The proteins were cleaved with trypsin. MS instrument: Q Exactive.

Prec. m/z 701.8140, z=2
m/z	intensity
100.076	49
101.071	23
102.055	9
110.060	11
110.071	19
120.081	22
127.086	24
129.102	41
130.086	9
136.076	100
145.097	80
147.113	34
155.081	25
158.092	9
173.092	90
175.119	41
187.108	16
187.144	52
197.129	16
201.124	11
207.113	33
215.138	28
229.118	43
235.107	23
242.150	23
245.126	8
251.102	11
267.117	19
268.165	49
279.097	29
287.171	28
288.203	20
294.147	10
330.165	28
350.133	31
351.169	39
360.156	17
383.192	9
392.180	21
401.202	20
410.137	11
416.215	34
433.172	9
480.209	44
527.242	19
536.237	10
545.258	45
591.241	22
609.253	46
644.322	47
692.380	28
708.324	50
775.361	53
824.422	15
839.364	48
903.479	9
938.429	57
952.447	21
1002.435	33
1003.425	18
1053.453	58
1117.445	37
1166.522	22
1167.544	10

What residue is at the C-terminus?
K = lysine.

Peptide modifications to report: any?
Yes. On the peptide: oxidation on M11.

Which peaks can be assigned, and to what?
| m/z | ion |
|---|---|
| 147.113 | y1 +K |
| 294.147 | y2 +M[Oxidation] |
| 351.169 | y3 +G |
| 480.209 | y4 +E |
| 609.253 | y5 +E |
| 708.324 | y6 +V |
| 839.364 | y7 +M |
| 1002.435 | y8 +Y |
| 1117.445 | y9 +D |
| 173.092 | b2 +AT |
| 401.202 | b4 +LD |
| 129.102 | y1-H2O |
| 130.086 | y1-NH3 |
| 287.171 | y3-CH4SO |
| 416.215 | y4-CH4SO |
| 545.258 | y5-CH4SO |
| 591.241 | y5-H2O |
| 644.322 | y6-CH4SO |
| 775.361 | y7-CH4SO |
| 938.429 | y8-CH4SO |
| 1053.453 | y9-CH4SO |
| 155.081 | b2-H2O |
| 268.165 | b3-H2O |
| 383.192 | b4-H2O |
| 145.097 | a2 |
| 330.165 | int TLD |
| 360.156 | int MVE |
| 392.180 | int LDY |
| 410.137 | int DYM |
| 102.055 | E immonium |
| 136.076 | Y immonium |

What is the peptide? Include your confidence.
1. ATLDYMVEEGM[Oxidation]K (0.99)

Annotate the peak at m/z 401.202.
You are looking at b4 at m/z 401.202, which corresponds to the first 4 residues (ATLD), charge 1+.

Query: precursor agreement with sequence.
Compared with the calculated m/z (701.8151), the error amounts to -1.5 ppm.

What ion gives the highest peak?
Ion: Y immonium. m/z: 136.076. Corresponds to the immonium ion of tyrosine.